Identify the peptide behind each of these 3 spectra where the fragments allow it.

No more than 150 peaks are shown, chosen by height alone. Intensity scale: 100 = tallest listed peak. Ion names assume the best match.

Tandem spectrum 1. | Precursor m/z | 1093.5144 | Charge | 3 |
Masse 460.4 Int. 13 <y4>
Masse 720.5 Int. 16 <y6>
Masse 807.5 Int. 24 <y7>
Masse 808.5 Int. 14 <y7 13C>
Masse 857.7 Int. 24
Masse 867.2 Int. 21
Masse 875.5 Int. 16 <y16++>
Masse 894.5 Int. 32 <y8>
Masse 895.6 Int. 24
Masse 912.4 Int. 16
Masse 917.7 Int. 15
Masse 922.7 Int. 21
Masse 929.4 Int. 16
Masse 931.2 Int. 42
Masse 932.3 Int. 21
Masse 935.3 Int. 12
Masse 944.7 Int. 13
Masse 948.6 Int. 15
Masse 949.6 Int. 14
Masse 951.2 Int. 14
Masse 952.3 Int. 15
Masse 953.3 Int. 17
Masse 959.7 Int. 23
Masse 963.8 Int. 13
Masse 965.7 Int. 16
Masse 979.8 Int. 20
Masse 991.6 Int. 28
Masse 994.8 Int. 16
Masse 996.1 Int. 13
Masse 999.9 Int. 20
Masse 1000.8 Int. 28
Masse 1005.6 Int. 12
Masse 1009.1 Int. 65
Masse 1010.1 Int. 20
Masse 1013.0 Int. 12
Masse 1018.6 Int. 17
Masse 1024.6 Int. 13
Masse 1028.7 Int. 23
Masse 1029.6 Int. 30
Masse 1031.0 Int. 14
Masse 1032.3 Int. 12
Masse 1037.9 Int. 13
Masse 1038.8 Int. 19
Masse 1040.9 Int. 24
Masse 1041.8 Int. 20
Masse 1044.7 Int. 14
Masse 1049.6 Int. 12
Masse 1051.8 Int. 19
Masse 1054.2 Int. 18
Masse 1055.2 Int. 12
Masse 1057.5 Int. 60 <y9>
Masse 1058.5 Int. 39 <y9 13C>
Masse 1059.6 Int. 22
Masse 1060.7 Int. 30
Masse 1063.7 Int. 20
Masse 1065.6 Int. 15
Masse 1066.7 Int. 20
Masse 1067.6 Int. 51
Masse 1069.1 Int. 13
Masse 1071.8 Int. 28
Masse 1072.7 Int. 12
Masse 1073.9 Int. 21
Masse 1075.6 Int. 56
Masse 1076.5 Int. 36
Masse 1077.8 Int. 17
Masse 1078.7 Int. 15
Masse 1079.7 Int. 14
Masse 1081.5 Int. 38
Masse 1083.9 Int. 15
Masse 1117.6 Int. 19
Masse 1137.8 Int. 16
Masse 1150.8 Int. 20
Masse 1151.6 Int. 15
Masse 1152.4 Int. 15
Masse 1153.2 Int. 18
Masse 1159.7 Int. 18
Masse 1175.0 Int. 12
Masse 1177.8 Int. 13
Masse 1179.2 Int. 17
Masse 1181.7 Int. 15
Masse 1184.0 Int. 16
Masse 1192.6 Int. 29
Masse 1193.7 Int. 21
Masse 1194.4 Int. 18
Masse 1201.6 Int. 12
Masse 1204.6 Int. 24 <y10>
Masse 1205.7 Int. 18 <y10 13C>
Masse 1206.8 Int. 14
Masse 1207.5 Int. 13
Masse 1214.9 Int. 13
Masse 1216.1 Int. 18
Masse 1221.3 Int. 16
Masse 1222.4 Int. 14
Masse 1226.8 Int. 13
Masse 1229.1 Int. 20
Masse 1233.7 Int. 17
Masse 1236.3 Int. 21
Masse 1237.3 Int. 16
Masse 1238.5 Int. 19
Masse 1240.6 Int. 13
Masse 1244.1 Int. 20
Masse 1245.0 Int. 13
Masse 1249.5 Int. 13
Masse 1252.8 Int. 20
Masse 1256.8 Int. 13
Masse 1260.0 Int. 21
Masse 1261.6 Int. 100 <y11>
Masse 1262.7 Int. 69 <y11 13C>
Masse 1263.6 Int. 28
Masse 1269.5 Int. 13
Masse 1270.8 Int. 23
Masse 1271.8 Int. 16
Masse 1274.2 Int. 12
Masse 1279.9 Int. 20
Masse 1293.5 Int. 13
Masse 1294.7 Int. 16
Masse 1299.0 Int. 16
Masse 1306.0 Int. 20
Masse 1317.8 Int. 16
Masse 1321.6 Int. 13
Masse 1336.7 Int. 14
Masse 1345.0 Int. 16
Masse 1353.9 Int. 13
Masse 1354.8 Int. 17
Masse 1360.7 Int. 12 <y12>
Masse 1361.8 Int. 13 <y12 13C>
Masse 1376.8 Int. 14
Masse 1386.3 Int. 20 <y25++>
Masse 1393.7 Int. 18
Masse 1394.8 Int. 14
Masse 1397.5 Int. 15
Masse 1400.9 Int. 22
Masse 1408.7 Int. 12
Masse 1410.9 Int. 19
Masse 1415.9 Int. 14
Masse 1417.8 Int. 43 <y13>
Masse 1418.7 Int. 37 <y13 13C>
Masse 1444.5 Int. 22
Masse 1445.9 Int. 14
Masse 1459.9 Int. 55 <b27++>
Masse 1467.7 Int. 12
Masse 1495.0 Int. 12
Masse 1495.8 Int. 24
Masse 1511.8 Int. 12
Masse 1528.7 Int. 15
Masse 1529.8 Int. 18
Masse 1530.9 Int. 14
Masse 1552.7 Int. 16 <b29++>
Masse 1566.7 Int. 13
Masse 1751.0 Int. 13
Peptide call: LGEAHSQ[+0.9840]TEM[+15.9949]SDLIGQFGVGFYSSFLVADR
Conf.: less likely
Close rivals: LGEAHSQTEM[+15.9949]SDLIGQ[+0.9840]FGVGFYSSFLVADR (less likely); LGEAHSQTEM[+15.9949]SDLIGQFGVGFYSSFLVADR isolated at M+1 (less likely)

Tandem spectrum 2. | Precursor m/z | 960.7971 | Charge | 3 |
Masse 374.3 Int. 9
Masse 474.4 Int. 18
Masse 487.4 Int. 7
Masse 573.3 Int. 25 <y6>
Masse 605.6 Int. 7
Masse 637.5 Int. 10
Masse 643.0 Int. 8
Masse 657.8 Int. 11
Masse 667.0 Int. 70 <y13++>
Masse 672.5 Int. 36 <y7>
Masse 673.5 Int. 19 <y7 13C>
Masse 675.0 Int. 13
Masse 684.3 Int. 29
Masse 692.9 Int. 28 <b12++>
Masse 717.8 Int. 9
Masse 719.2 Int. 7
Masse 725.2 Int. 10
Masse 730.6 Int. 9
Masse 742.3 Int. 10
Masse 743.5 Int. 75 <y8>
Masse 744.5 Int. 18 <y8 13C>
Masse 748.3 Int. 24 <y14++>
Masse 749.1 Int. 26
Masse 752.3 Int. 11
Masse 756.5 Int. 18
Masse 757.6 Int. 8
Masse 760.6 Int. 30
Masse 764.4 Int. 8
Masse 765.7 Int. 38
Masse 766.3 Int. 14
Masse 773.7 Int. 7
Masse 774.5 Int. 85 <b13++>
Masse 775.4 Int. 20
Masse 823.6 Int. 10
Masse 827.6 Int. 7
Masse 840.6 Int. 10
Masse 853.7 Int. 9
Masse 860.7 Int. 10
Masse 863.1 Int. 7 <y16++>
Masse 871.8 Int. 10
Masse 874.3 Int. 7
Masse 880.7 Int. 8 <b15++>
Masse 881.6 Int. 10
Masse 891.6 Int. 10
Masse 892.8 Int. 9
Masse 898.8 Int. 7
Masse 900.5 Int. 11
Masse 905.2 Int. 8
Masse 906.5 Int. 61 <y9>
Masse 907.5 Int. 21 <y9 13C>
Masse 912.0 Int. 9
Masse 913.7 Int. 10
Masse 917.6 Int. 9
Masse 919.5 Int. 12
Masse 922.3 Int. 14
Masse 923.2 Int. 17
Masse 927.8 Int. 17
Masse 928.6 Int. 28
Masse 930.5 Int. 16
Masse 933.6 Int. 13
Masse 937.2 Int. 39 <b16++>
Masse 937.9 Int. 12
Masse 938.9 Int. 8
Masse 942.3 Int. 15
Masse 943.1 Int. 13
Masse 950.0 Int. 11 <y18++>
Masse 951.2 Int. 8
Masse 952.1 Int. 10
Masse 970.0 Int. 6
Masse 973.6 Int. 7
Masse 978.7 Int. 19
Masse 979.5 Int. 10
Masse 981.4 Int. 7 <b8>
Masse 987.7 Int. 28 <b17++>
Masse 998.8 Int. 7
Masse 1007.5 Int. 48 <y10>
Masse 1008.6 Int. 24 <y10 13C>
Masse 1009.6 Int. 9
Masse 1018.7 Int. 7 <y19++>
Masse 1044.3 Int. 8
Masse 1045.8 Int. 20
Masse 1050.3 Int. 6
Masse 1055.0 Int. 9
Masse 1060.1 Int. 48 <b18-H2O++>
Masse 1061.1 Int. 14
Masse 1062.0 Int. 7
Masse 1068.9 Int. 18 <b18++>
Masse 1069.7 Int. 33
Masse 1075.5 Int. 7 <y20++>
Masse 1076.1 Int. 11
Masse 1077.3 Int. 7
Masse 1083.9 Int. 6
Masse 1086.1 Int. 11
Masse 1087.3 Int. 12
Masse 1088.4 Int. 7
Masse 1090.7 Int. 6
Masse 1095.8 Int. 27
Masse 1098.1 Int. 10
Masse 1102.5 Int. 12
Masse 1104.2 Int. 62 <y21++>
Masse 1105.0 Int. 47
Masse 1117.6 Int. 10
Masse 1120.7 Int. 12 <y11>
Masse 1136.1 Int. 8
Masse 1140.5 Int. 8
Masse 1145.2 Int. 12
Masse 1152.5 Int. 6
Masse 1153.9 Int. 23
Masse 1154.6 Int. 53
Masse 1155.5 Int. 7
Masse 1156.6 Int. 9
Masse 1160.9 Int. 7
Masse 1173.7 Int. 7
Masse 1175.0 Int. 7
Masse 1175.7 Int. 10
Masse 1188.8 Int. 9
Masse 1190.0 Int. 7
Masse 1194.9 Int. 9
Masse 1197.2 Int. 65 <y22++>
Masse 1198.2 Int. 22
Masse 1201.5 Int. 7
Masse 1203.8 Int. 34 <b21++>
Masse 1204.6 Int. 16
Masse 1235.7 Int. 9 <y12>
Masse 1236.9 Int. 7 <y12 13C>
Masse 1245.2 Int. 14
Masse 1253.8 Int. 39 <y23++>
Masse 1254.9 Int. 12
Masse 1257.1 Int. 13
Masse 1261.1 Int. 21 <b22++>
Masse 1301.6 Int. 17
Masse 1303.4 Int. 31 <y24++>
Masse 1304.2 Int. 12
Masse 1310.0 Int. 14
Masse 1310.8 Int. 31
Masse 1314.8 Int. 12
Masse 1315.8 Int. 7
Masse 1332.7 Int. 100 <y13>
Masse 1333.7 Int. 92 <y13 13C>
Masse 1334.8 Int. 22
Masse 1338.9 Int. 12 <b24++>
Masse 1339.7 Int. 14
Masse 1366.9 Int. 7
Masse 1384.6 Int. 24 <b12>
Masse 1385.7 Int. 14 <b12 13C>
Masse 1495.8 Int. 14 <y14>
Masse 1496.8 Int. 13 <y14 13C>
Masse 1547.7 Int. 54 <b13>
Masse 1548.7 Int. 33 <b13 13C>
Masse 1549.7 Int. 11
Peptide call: NC[+57.0215]VIWGNHSSTQYPDLTYAVVNVGGK isolated at M+1
Conf.: about even
Close rivals: N[+0.9840]C[+57.0215]VIWGNHSSTQYPDLTYAVVNVGGK (less likely); NC[+57.0215]VIWGN[+0.9840]HSSTQYPDLTYAVVNVGGK (less likely)
Organism: Magallana gigas

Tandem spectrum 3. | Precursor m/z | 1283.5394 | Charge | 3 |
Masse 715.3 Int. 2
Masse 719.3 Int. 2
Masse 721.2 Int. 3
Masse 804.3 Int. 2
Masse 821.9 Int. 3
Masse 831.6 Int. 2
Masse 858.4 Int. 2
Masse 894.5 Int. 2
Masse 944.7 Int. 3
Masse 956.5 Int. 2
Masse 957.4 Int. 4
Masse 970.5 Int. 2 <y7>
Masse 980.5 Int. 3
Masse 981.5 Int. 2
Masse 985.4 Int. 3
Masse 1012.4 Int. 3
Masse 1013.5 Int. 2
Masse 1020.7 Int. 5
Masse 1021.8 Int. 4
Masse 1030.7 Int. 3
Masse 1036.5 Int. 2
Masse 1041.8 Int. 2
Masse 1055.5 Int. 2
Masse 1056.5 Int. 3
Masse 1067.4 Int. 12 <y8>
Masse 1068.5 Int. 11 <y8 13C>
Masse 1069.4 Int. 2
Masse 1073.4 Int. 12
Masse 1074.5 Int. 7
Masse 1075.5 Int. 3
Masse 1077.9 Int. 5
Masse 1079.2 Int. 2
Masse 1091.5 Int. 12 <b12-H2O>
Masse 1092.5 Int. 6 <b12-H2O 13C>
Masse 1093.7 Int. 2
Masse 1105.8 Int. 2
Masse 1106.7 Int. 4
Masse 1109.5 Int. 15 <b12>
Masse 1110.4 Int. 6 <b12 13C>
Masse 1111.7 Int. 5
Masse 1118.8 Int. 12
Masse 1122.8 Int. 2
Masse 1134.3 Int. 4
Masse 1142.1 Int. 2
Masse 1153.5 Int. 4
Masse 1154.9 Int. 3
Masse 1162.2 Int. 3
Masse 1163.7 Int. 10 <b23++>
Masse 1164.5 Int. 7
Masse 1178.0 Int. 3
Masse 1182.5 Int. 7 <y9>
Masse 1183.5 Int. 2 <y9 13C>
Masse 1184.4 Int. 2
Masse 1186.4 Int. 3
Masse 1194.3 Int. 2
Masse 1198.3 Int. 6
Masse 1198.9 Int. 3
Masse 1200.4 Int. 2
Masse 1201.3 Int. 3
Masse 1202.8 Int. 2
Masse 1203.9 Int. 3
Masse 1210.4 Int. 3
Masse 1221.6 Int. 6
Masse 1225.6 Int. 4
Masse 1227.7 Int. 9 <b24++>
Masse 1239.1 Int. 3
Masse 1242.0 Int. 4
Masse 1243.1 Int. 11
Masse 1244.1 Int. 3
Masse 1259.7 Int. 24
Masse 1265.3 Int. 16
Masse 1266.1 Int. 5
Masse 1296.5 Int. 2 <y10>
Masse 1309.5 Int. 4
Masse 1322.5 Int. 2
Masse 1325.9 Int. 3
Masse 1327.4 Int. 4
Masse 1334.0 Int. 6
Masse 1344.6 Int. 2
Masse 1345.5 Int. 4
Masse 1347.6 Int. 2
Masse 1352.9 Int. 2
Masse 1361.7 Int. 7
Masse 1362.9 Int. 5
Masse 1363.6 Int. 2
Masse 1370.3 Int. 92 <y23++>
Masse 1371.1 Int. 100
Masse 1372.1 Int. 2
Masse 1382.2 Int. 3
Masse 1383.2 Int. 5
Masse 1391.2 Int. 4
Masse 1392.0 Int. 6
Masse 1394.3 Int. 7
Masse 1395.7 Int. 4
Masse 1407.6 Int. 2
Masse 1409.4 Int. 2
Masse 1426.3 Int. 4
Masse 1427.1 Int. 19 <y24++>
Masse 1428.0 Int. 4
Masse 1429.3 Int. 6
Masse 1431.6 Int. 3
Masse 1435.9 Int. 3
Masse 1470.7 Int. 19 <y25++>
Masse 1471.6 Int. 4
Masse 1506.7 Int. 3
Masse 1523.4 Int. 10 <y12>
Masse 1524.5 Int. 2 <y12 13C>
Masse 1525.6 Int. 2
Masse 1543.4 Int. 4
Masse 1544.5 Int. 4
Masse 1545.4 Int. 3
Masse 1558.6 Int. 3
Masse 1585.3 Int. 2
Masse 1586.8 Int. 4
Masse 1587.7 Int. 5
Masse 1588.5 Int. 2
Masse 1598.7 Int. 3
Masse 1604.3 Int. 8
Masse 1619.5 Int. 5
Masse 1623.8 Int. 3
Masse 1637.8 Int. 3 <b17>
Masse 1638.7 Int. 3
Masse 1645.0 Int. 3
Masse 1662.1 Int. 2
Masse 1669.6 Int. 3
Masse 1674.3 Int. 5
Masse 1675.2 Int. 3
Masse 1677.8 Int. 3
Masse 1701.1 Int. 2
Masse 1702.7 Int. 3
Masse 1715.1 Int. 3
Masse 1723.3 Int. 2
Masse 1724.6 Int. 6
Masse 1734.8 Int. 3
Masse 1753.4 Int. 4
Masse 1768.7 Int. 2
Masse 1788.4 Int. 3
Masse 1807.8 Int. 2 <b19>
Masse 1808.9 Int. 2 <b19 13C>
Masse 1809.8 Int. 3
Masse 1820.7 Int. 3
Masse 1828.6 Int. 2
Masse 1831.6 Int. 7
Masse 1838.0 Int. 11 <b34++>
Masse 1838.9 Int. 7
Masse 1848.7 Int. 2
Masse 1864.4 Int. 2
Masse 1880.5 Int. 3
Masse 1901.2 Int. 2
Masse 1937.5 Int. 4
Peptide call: VASSGTGDSFSLPC[+57.0215]GVDGIEC[+57.0215]NDQVNN[+0.9840]PC[+57.0215]EDYEVR
Conf.: highly likely
Close rivals: VASSGTGDSFSLPC[+57.0215]GVDGIEC[+57.0215]NDQVN[+0.9840]NPC[+57.0215]EDYEVR (less likely)
Organism: Magallana gigas
Order not shown by the fragments: V1-F10, P13-D17, G18-I19, E20-D23, C29-V34

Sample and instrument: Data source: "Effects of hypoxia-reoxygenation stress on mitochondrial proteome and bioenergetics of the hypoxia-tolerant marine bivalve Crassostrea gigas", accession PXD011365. Species of origin: Magallana gigas. Peptides were generated by digestion with trypsin. Expect fragment mass errors of up to 0.5 m/z.